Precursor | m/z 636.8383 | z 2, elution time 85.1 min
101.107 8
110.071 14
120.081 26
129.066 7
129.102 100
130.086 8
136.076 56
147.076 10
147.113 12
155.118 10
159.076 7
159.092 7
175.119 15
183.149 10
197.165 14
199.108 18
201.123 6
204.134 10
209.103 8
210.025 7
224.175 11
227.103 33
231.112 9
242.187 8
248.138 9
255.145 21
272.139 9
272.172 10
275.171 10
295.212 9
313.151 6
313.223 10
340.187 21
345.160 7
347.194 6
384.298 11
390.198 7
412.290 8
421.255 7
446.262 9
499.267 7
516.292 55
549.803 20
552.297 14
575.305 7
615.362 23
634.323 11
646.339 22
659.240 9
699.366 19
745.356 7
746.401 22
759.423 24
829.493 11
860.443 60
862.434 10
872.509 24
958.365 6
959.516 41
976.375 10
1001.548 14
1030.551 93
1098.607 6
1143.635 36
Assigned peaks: 147.113 -> y1, 446.262 -> y4, 575.305 -> y5, 646.339 -> y6, 759.423 -> y7, 872.509 -> y8, 1001.548 -> y9, 1098.607 -> y10, 549.803 -> y10 2+, 129.102 -> y1-H2O, 130.086 -> y1-NH3, 147.076 -> a2, 101.107 -> imm K
Best candidate: SSPELIAEIADK [90%]
Mods: none; Monoisotopic mass: 1271.6609 Da; Matched intensity: 23%; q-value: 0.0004; Protein match: Sulfotransferase domain-containing protein (DPMN_008061, A0A9D4MUN7); Residues: 219-230; Stretches of unproven order: I9-D11
Looks chimeric with: KLAVNMVPFPR (2+), giving 175.119 -> y1, 242.187 -> b2, 272.172 -> y2, 313.223 -> b3, 412.290 -> b4, 516.292 -> y4, 615.362 -> y5, 746.401 -> y6, 860.443 -> y7, 959.516 -> y8, 1030.551 -> y9, 1143.635 -> y10

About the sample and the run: The sample material stems from Dreissena rostriformis bugensis. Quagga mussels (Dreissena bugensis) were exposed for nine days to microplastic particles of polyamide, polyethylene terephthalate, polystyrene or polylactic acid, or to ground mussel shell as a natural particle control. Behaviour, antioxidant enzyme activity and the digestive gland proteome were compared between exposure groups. Sample details: material: digestive gland. Cleavage enzyme: trypsin. The mass spectrometer was Q Exactive HF-X.